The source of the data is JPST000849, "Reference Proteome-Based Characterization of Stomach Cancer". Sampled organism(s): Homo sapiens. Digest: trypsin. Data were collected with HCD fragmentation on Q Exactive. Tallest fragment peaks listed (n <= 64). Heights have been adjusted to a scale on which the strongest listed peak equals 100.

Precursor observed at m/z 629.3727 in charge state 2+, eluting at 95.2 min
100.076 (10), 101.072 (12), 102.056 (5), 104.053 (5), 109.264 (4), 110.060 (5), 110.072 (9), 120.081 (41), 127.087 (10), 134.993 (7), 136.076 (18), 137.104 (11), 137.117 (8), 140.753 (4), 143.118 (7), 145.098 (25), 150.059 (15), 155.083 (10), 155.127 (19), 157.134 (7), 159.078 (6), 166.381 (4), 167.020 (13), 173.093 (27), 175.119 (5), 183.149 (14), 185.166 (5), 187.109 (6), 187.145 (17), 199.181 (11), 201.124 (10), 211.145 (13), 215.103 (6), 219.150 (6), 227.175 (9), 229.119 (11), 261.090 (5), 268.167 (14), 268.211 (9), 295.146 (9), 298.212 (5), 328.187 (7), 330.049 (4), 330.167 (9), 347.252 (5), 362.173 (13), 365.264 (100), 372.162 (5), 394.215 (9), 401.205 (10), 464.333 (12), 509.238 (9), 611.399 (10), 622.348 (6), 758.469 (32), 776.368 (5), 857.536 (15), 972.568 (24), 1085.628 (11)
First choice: ATLDVFFVPLK[Label:13C(6)15N(2)]
Reliability: secure
PTMs: a heavy SILAC label on K11; Mass error: +3.8 ppm; Precursor neutral mass: 1256.731 Da; Order not fixed by the main ion series: A1-T2
Assigned peaks:
120.081	imm F
137.117	y1-H2O
145.098	a2
155.083	b2-H2O
155.127	y1
173.093	b2
183.149	internal PL-CO
187.109	internal DV-CO
201.124	internal LD-CO
211.145	internal PL
215.103	internal DV
229.119	internal LD
268.167	b3-H2O
268.211	y2
295.146	internal FF
328.187	internal LDV
330.167	internal TLD
347.252	y3-H2O
362.173	internal DVF
365.264	y3
394.215	internal VFF
401.205	b4
464.333	y4
509.238	internal DVFF
611.399	y5
758.469	y6
857.536	y7
972.568	y8